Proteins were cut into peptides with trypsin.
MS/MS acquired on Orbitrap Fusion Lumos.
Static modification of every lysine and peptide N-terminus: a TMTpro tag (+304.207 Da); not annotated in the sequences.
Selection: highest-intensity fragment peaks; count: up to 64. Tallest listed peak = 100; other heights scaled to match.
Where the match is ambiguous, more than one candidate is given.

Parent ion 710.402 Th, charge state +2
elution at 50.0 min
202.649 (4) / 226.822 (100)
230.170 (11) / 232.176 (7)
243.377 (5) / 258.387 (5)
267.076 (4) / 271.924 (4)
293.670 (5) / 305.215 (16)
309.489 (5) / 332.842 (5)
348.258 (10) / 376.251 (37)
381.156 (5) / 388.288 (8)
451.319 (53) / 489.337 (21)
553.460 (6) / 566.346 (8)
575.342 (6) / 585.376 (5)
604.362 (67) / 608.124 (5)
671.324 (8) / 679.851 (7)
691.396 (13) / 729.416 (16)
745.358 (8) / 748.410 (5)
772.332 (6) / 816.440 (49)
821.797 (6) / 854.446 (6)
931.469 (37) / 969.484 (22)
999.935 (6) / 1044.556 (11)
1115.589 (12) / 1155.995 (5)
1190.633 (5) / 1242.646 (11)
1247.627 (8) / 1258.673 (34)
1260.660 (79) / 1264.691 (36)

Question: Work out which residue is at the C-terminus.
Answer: Lysine (K)

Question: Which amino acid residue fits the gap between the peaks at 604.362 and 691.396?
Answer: Spacing 87.034 -> serine (S), residue mass 87.032.

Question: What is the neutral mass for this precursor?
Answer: It is 1418.789 Da, since (m/z − 1.00728) × 2 gives that value.

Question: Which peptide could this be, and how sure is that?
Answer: ALDSYDK
Confidence: 0.99

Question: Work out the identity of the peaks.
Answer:
  305.22 whole tag
  348.26 a1
  376.25 b1
  451.32 y1
  489.34 b2
  566.35 y2
  604.36 b3
  691.40 b4
  729.42 y3
  816.44 y4
  931.47 y5
  969.48 b6
  1044.56 y6